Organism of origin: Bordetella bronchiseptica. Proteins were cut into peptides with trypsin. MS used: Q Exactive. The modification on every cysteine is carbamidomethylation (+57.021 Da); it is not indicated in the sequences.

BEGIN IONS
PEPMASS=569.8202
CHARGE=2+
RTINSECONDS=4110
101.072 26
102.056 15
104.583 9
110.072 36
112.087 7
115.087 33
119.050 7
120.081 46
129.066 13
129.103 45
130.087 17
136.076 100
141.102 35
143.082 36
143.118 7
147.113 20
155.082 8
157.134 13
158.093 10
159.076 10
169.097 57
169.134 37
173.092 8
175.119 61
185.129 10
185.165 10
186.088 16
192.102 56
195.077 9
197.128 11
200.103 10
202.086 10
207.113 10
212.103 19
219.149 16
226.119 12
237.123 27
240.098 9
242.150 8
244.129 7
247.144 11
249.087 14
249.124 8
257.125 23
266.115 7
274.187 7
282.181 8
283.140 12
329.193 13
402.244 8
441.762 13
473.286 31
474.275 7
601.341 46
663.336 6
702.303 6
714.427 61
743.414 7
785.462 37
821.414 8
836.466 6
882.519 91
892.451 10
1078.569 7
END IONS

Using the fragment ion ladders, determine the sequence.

The 2+ precursor ion, m/z 569.8202, has neutral mass 1137.626 Da.

The y series is read from the C-terminus and starts from water plus a proton (19.018):
y1 175.119: +156.101 = R
y2 274.187: +99.068 = V
y3 402.244: +128.057 = Q
y4 473.286: +71.042 = A
y5 601.341: +128.055 = Q
y6 714.427: +113.086 = L/I
y7 785.462: +71.035 = A
y8 882.519: +97.057 = P
Gap between the last y ion and the whole peptide (MH+): 256.11 = tentatively Q + Q

From the N-terminus, the b series, with one proton (1.007) as its origin:
b2 143.082: +142.075 = tentatively A + A
b3 257.125: +114.043 = N

These singly charged ions give only part of the sequence: <gap 142.075>NPALQAQVR. L stands for leucine or isoleucine, which have the same mass.

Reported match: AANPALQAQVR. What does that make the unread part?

AA weighs 142.074, for the gap of 142.075.
The peptide's calculated mass is 1137.625 Da.

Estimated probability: 99%
Peak identities: 882.52 -> y8, 175.12 -> y1, 714.43 -> y6, 601.34 -> y5, 785.46 -> y7, 143.08 -> b2, 115.09 -> a2, 473.29 -> y4, 101.07 -> immonium Q, 257.13 -> b3, 441.76 -> y8(2+), 283.14 -> internal ANP, 158.09 -> y1-NH3, 240.10 -> b3-NH3, 282.18 -> internal PAL, 402.24 -> y3, 274.19 -> y2, 112.09 -> immonium R-NH3